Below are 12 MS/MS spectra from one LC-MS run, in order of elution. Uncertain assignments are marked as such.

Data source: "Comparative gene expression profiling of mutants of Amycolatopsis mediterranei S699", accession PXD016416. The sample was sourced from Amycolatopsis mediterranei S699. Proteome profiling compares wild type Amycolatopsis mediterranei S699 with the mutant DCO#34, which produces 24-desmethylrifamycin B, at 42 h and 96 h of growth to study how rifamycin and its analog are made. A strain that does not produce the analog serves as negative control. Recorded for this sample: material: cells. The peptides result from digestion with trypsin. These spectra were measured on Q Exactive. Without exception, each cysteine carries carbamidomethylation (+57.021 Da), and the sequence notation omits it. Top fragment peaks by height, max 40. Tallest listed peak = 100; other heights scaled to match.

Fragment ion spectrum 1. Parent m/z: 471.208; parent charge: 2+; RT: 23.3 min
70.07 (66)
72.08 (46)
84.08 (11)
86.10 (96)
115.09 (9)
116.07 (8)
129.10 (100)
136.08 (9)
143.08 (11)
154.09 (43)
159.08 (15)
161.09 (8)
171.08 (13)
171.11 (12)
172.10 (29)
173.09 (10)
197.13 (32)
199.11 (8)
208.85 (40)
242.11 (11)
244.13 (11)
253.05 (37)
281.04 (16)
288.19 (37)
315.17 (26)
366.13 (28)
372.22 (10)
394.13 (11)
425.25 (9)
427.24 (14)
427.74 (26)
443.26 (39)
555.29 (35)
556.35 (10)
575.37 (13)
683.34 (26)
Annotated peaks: no assignments
Best hit: no reliable match

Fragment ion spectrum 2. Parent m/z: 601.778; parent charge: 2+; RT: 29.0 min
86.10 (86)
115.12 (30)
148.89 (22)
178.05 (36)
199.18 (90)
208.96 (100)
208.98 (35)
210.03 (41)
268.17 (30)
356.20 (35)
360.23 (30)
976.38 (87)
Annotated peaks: 86.10 -> Imm-L/I, 199.18 -> a2, 976.38 -> y9
Best hit: LIADCGDDAPR 50%; another sequence or form 50%

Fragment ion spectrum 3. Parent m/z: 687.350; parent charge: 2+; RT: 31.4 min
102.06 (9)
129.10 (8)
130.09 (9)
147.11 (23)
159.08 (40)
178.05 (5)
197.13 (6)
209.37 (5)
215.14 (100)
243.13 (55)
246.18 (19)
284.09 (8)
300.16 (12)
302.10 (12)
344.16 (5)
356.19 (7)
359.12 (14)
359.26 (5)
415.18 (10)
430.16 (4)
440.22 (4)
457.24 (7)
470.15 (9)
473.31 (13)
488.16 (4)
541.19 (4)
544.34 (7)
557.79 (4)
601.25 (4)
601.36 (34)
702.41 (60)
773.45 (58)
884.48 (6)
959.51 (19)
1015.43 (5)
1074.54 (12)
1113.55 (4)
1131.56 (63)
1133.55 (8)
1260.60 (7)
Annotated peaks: no assignments
Best hit: not identified

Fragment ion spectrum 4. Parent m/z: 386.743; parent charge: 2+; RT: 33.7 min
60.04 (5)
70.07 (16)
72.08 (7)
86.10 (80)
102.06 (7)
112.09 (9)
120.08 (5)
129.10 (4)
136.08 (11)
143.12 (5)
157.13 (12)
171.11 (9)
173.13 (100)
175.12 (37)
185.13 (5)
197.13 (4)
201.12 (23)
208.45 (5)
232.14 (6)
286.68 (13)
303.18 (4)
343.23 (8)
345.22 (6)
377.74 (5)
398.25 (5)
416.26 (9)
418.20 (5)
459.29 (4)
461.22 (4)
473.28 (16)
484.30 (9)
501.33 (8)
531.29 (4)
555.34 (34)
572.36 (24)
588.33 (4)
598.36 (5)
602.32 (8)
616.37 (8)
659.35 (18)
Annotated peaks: 60.04 -> a1, 86.10 -> Imm-L/I, 112.09 -> Imm-R-NH3, 143.12 -> int(GL-CO), 157.13 -> int(IA-CO), 171.11 -> int(GL), 173.13 -> a2, 175.12 -> y1, 185.13 -> int(IA), 201.12 -> b2, 286.68 -> y5 2+, 343.23 -> y6 2+, 377.74 -> parent-H2O 2+, 398.25 -> int(AGLR), 484.30 -> y4-NH3, 501.33 -> y4, 555.34 -> y5-NH3, 572.36 -> y5, 598.36 -> b6
Best hit: SIAGLRR 65%; another sequence or form 35%

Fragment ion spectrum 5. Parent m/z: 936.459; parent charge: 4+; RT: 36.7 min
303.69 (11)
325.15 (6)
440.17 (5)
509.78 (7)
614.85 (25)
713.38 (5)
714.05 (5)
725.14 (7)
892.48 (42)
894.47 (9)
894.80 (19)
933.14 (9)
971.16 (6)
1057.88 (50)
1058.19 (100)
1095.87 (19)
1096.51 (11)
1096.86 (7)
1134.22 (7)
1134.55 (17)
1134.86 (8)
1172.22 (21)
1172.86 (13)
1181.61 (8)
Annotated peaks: 325.15 -> b3-H2O, 440.17 -> b4-H2O, 509.78 -> y10 2+, 614.85 -> y12 2+, 892.48 -> y17 2+, 894.47 -> y25 3+, 894.80 -> y25 3+ M+1, 971.16 -> y27 3+, 1095.87 -> y30 3+, 1134.22 -> y31 3+, 1134.55 -> y31 3+ M+1, 1172.22 -> y32 3+, 1181.61 -> y23 2+
Best hit: EVNDNPYDDYRPGAPQQPQQTTPLPPQGGGRPPR 90%

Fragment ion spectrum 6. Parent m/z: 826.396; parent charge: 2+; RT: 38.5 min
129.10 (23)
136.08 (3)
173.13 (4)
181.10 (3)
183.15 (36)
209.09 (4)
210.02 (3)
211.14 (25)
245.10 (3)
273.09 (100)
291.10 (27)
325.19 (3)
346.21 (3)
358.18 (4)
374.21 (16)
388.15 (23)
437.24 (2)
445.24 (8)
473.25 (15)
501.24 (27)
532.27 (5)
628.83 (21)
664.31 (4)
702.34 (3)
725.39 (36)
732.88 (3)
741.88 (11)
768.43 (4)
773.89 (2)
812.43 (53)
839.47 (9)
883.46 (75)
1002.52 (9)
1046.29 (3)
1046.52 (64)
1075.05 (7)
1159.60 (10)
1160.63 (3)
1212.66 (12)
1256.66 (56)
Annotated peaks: no assignments
Best hit: unidentified

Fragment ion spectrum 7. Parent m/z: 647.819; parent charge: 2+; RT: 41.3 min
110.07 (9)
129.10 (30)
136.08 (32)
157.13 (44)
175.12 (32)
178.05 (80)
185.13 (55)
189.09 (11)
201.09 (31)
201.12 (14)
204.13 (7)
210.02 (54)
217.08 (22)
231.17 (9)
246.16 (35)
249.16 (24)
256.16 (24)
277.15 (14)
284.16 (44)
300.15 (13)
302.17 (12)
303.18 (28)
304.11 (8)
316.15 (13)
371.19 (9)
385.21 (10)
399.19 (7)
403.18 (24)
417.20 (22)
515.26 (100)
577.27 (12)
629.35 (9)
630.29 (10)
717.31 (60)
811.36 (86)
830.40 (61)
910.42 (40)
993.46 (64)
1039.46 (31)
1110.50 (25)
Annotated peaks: 136.08 -> Imm-Y, 175.12 -> y1, 189.09 -> b2, 201.12 -> int(SI), 246.16 -> y2, 249.16 -> int(IY-CO), 277.15 -> int(IY), 284.16 -> b3-H2O, 302.17 -> b3, 303.18 -> y3, 316.15 -> int(LSD), 515.26 -> y5, 630.29 -> y6, 717.31 -> y7, 830.40 -> y8, 993.46 -> y9
Best hit: TSIYLSDPDGAR 99%
Likely also present: ALAEVYASEDAR, 2+, precursor 647.82. Ions: 185.13 -> b2, 256.16 -> b3, 385.21 -> b4, 811.36 -> y7, 910.42 -> y8, 1039.46 -> y9, 1110.50 -> y10

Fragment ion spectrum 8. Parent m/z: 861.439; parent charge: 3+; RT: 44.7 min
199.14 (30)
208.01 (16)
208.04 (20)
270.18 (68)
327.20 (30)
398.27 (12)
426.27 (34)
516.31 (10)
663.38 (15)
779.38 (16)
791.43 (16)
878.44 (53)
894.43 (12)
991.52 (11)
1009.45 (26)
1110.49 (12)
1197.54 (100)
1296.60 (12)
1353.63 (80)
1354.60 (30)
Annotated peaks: no assignments
Best hit: no peptide assigned

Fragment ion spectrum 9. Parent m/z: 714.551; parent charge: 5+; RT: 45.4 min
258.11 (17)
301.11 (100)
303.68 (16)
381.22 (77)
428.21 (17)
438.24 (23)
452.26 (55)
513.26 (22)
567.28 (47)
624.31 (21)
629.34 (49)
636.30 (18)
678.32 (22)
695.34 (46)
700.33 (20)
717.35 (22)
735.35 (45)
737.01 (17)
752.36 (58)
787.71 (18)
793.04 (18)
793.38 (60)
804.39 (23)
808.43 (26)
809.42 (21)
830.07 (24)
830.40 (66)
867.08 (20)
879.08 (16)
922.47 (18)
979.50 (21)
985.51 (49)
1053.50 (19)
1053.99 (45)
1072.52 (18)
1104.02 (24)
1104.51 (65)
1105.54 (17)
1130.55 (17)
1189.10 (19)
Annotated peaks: no assignments
Best hit: unassigned

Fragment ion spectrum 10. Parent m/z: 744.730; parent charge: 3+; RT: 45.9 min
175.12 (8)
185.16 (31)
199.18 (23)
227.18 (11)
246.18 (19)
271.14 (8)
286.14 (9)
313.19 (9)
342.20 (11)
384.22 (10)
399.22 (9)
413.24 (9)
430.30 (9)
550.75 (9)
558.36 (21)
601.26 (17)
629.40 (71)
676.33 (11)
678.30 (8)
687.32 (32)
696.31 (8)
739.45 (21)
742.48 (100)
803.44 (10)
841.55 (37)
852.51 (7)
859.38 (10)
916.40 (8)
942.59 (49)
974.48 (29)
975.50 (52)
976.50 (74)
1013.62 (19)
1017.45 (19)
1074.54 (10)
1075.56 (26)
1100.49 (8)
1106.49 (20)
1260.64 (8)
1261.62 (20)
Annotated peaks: no assignments
Best hit: unassigned

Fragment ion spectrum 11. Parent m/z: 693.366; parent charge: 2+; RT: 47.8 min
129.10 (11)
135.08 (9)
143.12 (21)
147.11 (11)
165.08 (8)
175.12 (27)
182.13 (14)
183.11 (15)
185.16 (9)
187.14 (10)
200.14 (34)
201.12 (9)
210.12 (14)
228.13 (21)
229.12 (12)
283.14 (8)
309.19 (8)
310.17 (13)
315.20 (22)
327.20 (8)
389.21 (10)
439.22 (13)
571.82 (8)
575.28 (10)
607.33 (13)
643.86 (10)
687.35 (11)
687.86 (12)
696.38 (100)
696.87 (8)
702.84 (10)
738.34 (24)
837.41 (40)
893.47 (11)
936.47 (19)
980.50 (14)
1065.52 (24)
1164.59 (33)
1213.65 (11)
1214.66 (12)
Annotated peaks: no assignments
Best hit: not identified

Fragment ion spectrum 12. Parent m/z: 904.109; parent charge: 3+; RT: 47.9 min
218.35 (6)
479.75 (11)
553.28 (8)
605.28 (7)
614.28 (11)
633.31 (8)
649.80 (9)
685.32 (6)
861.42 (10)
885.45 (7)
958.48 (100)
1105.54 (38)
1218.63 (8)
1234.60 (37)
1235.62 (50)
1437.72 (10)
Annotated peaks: no assignments
Best hit: not identified